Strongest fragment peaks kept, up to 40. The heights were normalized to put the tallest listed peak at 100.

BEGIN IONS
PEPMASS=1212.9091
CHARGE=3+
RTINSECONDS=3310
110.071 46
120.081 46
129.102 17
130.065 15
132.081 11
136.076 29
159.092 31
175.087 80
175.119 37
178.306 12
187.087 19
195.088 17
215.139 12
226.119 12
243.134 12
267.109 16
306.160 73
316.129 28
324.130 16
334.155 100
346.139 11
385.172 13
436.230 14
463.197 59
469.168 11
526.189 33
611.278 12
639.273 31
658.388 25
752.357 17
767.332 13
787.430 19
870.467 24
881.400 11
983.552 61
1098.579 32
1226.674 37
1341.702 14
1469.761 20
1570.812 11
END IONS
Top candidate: FWEIISDEHGIQPTGEYTGADKDLM[Oxidation]ELQLER - 60%
Measured neutral mass: 3635.705 Da
Ions assigned: 175.119 = y1; 658.388 = y5; 787.430 = y6; 334.155 = b2; 463.197 = b3; 870.467 = y7-CH4SO; 983.552 = y8-CH4SO; 1098.579 = y9-CH4SO; 1226.674 = y10-CH4SO; 1341.702 = y11-CH4SO; 1469.761 = y13-CH4SO; 1570.812 = y14-CH4SO; 306.160 = a2; 195.088 = int(HG); 215.139 = int(EI-CO); 226.119 = int(QP); 243.134 = int(EI); 267.109 = int(EH); 316.129 = int(WE); 324.130 = int(EHG); 385.172 = int(PTGE); 436.230 = int(HGIQ); 469.168 = int(SDEH); 110.071 = imm H; 120.081 = imm F; 136.076 = imm Y; 159.092 = imm W

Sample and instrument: The sample was prepared from Scylla paramamosain. Proteins were subjected to digestion with trypsin. Note that the data were acquired on Orbitrap Fusion Lumos with HCD fragmentation.